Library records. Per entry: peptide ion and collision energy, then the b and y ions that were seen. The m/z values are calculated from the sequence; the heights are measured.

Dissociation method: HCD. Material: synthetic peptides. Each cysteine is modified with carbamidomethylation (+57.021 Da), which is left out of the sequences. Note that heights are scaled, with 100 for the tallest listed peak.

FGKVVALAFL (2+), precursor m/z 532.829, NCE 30
132.102 / 26 [y1]
279.170 / 81 [y2]
333.192 / 5 [b3]
350.207 / 4 [y3]
358.229 / 7 [b7 2+]
393.747 / 9 [b8 2+]
432.261 / 8 [b4]
467.281 / 1 [b9 2+]
531.329 / 12 [b5]
602.366 / 21 [b6]
715.450 / 29 [b7]
786.487 / 100 [b8]
933.556 / 14 [b9]

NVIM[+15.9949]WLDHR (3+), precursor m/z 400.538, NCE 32
156.593 / 3 [y2 2+]
175.119 / 24 [y1]
214.119 / 5 [b2]
312.178 / 100 [y2]
327.203 / 1 [b3]
363.688 / 5 [y5 2+]
427.205 / 17 [y3]
437.205 / 10 [y6 2+]
493.747 / 4 [y7 2+]
540.289 / 21 [y4]
726.368 / 32 [y5]
873.404 / 4 [y6]

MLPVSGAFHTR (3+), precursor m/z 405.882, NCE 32
175.119 / 12 [y1]
207.116 / 8 [y3 2+]
245.132 / 11 [b2]
276.167 / 14 [y2]
280.651 / 7 [y4 2+]
316.169 / 6 [y5 2+]
344.680 / 11 [y6 2+]
388.196 / 38 [y7 2+]
413.226 / 21 [y3]
437.730 / 9 [y8 2+]
486.257 / 5 [y9 2+]
560.294 / 16 [y4]
631.331 / 7 [y5]
688.353 / 22 [y6]
775.385 / 100 [y7]
874.453 / 21 [y8]

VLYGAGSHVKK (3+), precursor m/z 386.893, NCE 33
147.113 / 26 [y1]
213.160 / 29 [b2]
256.171 / 3 [y4 2+]
275.208 / 25 [y2]
299.687 / 3 [y5 2+]
328.198 / 13 [y6 2+]
363.716 / 22 [y7 2+]
374.276 / 15 [y3]
392.227 / 47 [y8 2+]
473.759 / 31 [y9 2+]
511.335 / 14 [y4]
530.301 / 2 [y10 2+]
598.367 / 9 [y5]
655.389 / 40 [y6]
726.426 / 27 [y7]
783.447 / 100 [y8]
946.510 / 8 [y9]

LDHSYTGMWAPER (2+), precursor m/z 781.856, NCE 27
366.177 / 37 [b3]
401.214 / 37 [y3]
453.209 / 20 [b4]
472.251 / 12 [y4]
658.331 / 19 [y5]
667.801 / 100 [y11 2+]
717.320 / 12 [b6]
725.314 / 20 [y12 2+]
846.393 / 32 [y7]
905.382 / 13 [b8]
947.440 / 46 [y8]
1110.504 / 53 [y9]
1162.499 / 19 [b10]
1197.536 / 74 [y10]

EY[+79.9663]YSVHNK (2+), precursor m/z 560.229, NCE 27
147.113 / 18 [y1]
261.156 / 71 [y2]
373.080 / 49 [b2]
374.193 / 4 [y6 2+]
398.215 / 100 [y3]
495.708 / 22 [y7 2+]
497.283 / 31 [y4]
536.143 / 12 [b3]
584.315 / 84 [y5]
623.175 / 6 [b4]
722.243 / 2 [b5]
747.378 / 96 [y6]
859.302 / 17 [b6]
973.345 / 19 [b7]
990.408 / 10 [y7]

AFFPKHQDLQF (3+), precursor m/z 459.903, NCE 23
166.086 / 100 [y1]
219.113 / 52 [b2]
294.145 / 2 [y2]
366.181 / 16 [b3]
428.727 / 2 [b7 2+]
486.240 / 40 [b8 2+]
506.764 / 6 [y8 2+]
542.782 / 45 [b9 2+]
580.298 / 31 [y9 2+]
606.812 / 74 [b10 2+]
653.833 / 6 [y10 2+]
971.473 / 2 [b8]
1084.557 / 4 [b9]

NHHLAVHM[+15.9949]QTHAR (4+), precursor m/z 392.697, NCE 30
175.119 / 38 [y1]
192.111 / 26 [y3 2+]
246.156 / 77 [y2]
251.630 / 29 [b4 2+]
252.109 / 86 [b2]
287.148 / 14 [b5 2+]
299.477 / 17 [y7 3+]
380.182 / 15 [y6 2+]
383.215 / 68 [y3]
389.168 / 100 [b3]
405.212 / 15 [b7 2+]
439.560 / 36 [y11 3+]
448.711 / 74 [y7 2+]
484.263 / 88 [y4]
502.252 / 58 [b4]
533.764 / 9 [y9 2+]
573.289 / 41 [b5]
612.321 / 59 [y5]
672.358 / 14 [b6]
759.357 / 14 [y6]

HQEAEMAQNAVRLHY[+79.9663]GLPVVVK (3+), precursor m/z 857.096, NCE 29
147.113 / 37 [y1]
246.181 / 44 [y2]
266.125 / 95 [b2]
345.250 / 39 [y3]
395.167 / 16 [b3]
466.204 / 13 [b4]
541.371 / 32 [y5]
595.247 / 16 [b5]
683.320 / 13 [b12 2+]
726.288 / 9 [b6]
797.325 / 10 [b7]
808.392 / 26 [b14 2+]
922.501 / 14 [y16 2+]
954.506 / 9 [y8]
958.417 / 12 [b16 2+]
988.021 / 13 [y17 2+]
1014.959 / 100 [b17 2+]
1052.542 / 13 [y18 2+]
1063.485 / 11 [b18 2+]
1088.061 / 26 [y19 2+]
1113.020 / 41 [b19 2+]
1152.582 / 62 [y20 2+]
1162.554 / 23 [b20 2+]
1216.611 / 23 [y21 2+]